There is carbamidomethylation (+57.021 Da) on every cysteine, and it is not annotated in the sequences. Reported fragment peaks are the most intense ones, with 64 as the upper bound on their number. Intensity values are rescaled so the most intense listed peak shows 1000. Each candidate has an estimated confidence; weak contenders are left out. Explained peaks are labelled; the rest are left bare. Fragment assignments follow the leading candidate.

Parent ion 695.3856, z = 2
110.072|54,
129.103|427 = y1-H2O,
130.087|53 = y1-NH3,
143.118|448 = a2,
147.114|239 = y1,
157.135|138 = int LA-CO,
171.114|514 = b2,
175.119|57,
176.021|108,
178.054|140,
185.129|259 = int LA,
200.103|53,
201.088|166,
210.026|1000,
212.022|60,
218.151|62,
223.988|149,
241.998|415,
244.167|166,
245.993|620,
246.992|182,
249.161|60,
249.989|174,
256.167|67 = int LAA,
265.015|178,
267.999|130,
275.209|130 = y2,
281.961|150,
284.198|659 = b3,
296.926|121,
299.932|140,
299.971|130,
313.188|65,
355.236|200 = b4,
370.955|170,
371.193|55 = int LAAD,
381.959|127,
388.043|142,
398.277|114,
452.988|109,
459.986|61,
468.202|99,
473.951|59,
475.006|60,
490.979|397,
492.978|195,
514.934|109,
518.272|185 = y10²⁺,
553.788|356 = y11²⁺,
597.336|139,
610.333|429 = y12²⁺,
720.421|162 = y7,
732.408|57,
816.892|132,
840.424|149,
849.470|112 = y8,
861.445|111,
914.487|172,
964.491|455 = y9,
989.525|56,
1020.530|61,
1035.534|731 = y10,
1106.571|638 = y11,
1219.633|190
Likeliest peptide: GILAADESSGTIKK (0.75); alternatively GLLAADESSGTIKK (0.20)
Mass alone cannot separate the I and L versions.
Precursor neutral mass: 1388.757 Da

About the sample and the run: Digestion protease: trypsin. The instrument in this experiment was Q Exactive.